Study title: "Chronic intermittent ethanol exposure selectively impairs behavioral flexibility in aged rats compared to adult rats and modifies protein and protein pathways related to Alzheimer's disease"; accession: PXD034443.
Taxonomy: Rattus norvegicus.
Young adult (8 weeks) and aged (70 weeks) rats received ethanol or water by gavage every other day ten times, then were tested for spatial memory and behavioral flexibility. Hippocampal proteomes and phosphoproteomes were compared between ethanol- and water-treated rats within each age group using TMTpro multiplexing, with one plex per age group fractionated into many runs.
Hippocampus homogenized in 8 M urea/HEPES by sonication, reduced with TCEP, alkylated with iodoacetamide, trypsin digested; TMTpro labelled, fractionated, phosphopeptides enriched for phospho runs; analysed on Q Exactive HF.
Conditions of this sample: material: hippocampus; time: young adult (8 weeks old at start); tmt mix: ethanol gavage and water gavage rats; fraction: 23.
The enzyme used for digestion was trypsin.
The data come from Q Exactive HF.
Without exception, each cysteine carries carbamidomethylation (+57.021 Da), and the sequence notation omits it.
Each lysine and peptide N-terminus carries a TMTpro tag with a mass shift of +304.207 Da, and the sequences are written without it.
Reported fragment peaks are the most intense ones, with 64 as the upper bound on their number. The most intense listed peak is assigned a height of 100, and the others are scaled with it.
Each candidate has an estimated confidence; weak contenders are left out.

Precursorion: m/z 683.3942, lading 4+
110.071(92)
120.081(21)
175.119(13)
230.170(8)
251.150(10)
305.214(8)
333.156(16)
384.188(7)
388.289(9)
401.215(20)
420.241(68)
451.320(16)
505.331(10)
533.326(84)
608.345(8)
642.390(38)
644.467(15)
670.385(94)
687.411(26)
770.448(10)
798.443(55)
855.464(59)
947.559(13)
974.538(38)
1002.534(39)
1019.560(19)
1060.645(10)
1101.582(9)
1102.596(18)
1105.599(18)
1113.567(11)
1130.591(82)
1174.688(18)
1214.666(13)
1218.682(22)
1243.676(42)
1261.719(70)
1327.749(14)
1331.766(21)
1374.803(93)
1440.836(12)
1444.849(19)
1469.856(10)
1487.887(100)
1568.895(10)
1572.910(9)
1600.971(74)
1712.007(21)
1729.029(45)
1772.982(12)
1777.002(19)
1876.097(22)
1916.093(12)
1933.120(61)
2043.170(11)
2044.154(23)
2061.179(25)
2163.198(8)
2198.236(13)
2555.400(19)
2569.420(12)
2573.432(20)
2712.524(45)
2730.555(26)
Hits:
1. DLHQGFQLLLSNLNKPER	almost certain, 99%
Molecular formula: C110[13C]14H202N30[15N]4O34
Monoisotopic mass: 2729.5474 Da
Mass error: +0.1 ppm
Share of listed intensity explained: 80%
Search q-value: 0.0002
Species: Rattus norvegicus
Precursor neutral mass: 2729.548 Da
Order not shown by the fragments: N14-K15, P16-E17
Annotation: y10 = 1487.887, b3 = 670.385, y9 = 1374.803, immonium H = 110.071, b2 = 533.326, b7 = 1130.591, y11 = 1600.971, y8 = 1261.719, b1 = 420.241, y14 = 1933.120, b5 = 855.464, b4 = 798.443, y12 = 1729.029, b8 = 1243.676, b6 = 1002.534, a6 = 974.538, a3 = 642.390, prec = 2730.555, y15 = 2061.179, y15-NH3 = 2044.154, y13 = 1876.097, immonium F = 120.081, y12-NH3 = 1712.007, y3 = 401.215, y7 = 1174.688, a7 = 1102.596, internal QGF = 333.156, y1 = 175.119, y16 = 2198.236, y5 = 947.559, y14-NH3 = 1916.093, y15-H2O = 2043.170, b7-NH3 = 1113.567, a2 = 505.331, a4 = 770.448, internal LH = 251.150, y6 = 1060.645, b10 = 1469.856, tag ion = 305.214, y3-NH3 = 384.188